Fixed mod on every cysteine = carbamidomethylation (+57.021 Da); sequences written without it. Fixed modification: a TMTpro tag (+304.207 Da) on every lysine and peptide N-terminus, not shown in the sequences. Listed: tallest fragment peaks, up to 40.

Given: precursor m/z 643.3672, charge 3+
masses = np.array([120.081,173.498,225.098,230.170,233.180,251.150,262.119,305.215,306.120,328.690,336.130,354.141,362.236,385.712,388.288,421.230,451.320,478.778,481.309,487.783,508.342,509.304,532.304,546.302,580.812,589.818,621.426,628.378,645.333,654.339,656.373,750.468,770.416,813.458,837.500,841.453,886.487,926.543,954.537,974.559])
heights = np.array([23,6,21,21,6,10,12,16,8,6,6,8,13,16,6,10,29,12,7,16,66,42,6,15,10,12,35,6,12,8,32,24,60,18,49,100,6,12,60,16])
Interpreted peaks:
451.320	y1 +K
508.342	y2 +G
621.426	y3 +L
750.468	y4 +E
837.500	y5 +S
974.559	y6 +H
487.783	y6^2+
362.236	b1 +G
509.304	b2 +F
656.373	b3 +F
770.416	b4 +N
841.453	b5 +A
954.537	b6 +L
546.302	b7^2+ +H
589.818	b8^2+ +S
654.339	b9^2+ +E
478.778	y6-H2O^2+
580.812	b8-H2O^2+
645.333	b9-H2O^2+
481.309	a2
628.378	a3
813.458	a5
926.543	a6
225.098	internal-HS
251.150	internal-LH
262.119	internal-FN
336.130	internal-HSE-H2O
354.141	internal-HSE
120.081	Imm-F
305.215	tag ion
Match: GFFNALHSELGK
Reliability: confident
Mods: only the fixed ones; Precursor mass error: -0.8 ppm; Matched intensity: 89%; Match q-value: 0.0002; Protein match: Dehydrogenase/reductase 7 (Dhrs7, D4A0T8); Taxon: Rattus norvegicus; Precursor neutral mass: 1927.080 Da

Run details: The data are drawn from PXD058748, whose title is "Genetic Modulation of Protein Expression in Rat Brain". Organism: Rattus norvegicus. Recorded for this sample: material: whole brain. Protein digestion was performed with trypsin. MS2 spectra: HCD, acquired on Orbitrap Fusion.